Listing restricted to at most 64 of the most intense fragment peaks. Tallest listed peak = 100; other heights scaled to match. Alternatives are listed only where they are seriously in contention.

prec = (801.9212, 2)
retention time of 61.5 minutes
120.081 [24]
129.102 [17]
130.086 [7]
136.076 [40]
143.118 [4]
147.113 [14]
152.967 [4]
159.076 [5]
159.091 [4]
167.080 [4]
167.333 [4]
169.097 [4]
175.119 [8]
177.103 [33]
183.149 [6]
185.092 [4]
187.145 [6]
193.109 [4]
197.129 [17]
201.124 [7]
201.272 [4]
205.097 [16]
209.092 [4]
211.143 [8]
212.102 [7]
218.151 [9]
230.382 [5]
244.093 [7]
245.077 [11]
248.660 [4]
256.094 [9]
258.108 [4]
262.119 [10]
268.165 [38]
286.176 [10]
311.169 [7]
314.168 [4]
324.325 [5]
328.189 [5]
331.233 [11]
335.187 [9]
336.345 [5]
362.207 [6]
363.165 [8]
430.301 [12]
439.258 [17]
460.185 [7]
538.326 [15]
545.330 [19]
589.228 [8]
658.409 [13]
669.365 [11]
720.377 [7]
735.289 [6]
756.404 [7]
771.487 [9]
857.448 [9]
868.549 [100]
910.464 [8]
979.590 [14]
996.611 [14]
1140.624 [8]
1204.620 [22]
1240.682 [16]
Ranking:
  GFGTDEQPIIDVLAK	0.99
PTMs: none; Chemical formula: C72H115N17O24; Mass error: -1.4 ppm; Cleavages seen: 12 of 14
Peak identities: 120.081 = immonium F, 129.102 = y1-H2O, 130.086 = y1-NH3, 147.113 = y1, 159.076 = internal GT, 177.103 = a2, 183.149 = internal PI-CO, 201.124 = y2-NH3, 205.097 = b2, 211.143 = internal PI, 218.151 = y2, 245.077 = internal DE, 258.108 = internal EQ, 262.119 = b3, 328.189 = internal IDV, 331.233 = y3, 363.165 = b4, 430.301 = y4, 439.258 = internal PIID, 460.185 = b5-H2O, 538.326 = internal PIIDV, 545.330 = y5, 589.228 = b6-H2O, 658.409 = y6, 735.289 = b7, 771.487 = y7, 868.549 = y8, 979.590 = y9-NH3, 996.611 = y9, 1240.682 = y11

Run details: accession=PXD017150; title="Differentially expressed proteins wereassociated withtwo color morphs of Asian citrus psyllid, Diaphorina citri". Sample organism: Diaphorina citri. The enzyme used for digestion was trypsin. Note that the instrument was Q Exactive.